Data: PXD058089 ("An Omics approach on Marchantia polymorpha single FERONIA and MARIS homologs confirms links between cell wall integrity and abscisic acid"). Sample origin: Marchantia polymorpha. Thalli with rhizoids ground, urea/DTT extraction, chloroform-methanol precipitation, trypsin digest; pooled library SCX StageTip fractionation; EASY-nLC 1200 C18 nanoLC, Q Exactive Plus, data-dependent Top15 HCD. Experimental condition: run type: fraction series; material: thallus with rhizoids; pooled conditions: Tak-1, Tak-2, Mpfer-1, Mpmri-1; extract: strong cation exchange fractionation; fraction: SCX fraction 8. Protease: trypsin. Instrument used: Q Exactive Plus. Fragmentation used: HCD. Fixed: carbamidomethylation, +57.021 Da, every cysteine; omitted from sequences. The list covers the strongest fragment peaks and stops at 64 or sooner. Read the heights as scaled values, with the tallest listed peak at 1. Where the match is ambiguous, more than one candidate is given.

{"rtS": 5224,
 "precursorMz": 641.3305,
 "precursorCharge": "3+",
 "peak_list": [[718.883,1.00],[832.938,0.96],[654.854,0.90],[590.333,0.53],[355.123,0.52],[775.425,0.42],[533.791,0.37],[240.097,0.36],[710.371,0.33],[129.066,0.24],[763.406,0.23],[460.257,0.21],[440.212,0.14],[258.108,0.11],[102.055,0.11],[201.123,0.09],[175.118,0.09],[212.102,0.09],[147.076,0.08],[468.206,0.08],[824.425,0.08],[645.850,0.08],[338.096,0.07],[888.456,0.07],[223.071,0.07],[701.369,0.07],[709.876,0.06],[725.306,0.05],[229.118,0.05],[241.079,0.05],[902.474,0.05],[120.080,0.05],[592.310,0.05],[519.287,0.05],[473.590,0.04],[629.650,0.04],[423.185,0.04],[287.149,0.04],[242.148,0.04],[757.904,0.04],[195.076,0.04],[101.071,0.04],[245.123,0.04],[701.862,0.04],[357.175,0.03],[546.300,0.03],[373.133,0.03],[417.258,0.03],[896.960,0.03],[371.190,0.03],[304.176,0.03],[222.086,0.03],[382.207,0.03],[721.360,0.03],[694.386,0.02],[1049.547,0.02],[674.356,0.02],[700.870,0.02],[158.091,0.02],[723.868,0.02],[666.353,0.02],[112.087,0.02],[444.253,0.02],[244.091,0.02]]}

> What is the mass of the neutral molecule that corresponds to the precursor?
A neutral mass of 1920.970 Da follows from (m/z − 1.00728) × 3.

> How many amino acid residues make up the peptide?
The peptide is 16 residues long.

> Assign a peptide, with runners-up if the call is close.
1. EQDLQELFRPFGSISR 99%

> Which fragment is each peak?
[(101.071, "Imm-Q"), (102.055, "a1"), (112.087, "Imm-R-NH3"), (120.080, "Imm-F"), (158.091, "y1-NH3"), (175.118, "y1"), (201.123, "int(SI)"), (229.118, "int(DL)"), (240.097, "b2-H2O"), (241.079, "b2-NH3"), (242.148, "int(LQ)"), (244.091, "int(QD)"), (245.123, "y2-NH3"), (258.108, "b2"), (304.176, "int(FR)"), (355.123, "b3-H2O"), (357.175, "int(QDL)"), (371.190, "int(LQE)"), (373.133, "b3"), (382.207, "y7^2"), (417.258, "int(LFR)"), (444.253, "y4-H2O"), (460.257, "y8^2"), (468.206, "b4-H2O"), (519.287, "y5"), (533.791, "y9^2"), (546.300, "int(ELFR)"), (590.333, "y10^2"), (645.850, "y11-H2O^2"), (654.854, "y11^2"), (666.353, "y6"), (709.876, "y12-H2O^2"), (710.371, "y12-NH3^2"), (718.883, "y12^2"), (725.306, "b6-H2O"), (763.406, "y7"), (775.425, "y13^2"), (824.425, "y14-NH3^2"), (832.938, "y14^2"), (888.456, "y15-NH3^2"), (896.960, "y15^2"), (902.474, "y8-NH3"), (1049.547, "y9-NH3")]

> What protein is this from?
Eukaryotic translation initiation factor 3 subunit G (AXG93_2789s1210, A0A176W9G2), residues 217 to 232; number of other genes with the same peptide: 1.

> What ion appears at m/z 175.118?
m/z 175.118 corresponds to y1, i.e. the last residue (R), charge 1+.

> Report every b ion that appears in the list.
b2 and b3.

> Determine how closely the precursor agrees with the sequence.
The m/z calculates to 641.3304, so the error is +0.2 ppm.